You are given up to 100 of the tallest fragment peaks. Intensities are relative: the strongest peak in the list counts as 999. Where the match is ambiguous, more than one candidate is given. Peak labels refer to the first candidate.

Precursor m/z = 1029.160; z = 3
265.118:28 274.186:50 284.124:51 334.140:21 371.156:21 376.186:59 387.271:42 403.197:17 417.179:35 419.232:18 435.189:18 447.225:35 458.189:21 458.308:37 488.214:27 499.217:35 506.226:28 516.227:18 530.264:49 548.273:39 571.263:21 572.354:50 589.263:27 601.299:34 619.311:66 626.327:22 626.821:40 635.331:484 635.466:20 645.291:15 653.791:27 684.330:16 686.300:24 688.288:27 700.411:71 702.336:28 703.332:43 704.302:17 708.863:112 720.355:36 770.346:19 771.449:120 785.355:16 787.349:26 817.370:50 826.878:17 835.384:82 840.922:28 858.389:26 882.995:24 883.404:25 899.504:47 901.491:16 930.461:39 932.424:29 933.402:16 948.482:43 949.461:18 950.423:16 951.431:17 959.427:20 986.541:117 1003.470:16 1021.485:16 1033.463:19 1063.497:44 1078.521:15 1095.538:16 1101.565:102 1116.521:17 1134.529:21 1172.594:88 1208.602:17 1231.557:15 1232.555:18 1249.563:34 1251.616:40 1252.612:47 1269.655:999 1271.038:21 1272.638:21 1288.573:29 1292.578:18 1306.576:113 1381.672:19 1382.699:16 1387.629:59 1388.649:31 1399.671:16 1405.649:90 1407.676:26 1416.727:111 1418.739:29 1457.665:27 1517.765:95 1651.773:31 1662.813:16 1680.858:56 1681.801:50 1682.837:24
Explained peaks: y2 +VR 274.186 | y3 +L 387.271 | y4 +A 458.308 | y5 +N 572.354 | y6 +Q 700.411 | y7 +A 771.449 | y8 +Q 899.504 | y9 +S 986.541 | y10 +D 1101.565 | y11 +A 1172.594 | y12 +P 1269.655 | y12²⁺ 635.331 | y13 +F 1416.727 | y13²⁺ 708.863 | y14 +T 1517.765 | y15 +Y 1680.858 | y15²⁺ 840.922 | b3 +IDF 376.186 | b4 +A 447.225 | b5 +T 548.273 | b6 +A 619.311 | b7 +T 720.355 | b8 +D 835.384 | b9 +L 948.482 | b10 +D 1063.497 | b11 +A 1134.529 | b12 +D 1249.563 | b13 +G 1306.576 | b14 +V 1405.649 | y12-NH3 1252.612 | y12-H2O²⁺ 626.327 | y12-NH3²⁺ 626.821 | y15-H2O 1662.813 | y19-NH3²⁺ 1003.470 | b5-H2O 530.264 | b6-H2O 601.299 | b7-H2O 702.336 | b8-H2O 817.370 | b9-H2O 930.461 | b11-H2O 1116.521 | b12-H2O 1231.557 | b13-H2O 1288.573 | b14-H2O 1387.629 | b16-H2O 1651.773 | a4 419.232 | YT internal 265.118 | PAD internal 284.124 | DFA internal 334.140 | PADS internal 371.156 | DFAT internal 435.189 | PADSQ internal 499.217 | b12-H2O M+1 1232.555
Interpretation: IDFATATDLDADGVYTFPADSQAQNALVR
Confidence: 99%
Close rivals: -
PTMs: none; Backbone bonds with an ion: 25 of 28; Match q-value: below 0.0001; Precursor neutral mass: 3084.458 Da; Order not shown by the fragments: I1-F3, V28-R29

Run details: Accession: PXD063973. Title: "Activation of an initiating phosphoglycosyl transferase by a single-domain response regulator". The analysed material came from Myxococcus xanthus DK 1622. Conditions of this sample: strain: DK1622 background; material: cells. Enzyme: trypsin. Mass spectrometer Orbitrap Exploris 480, fragmentation HCD.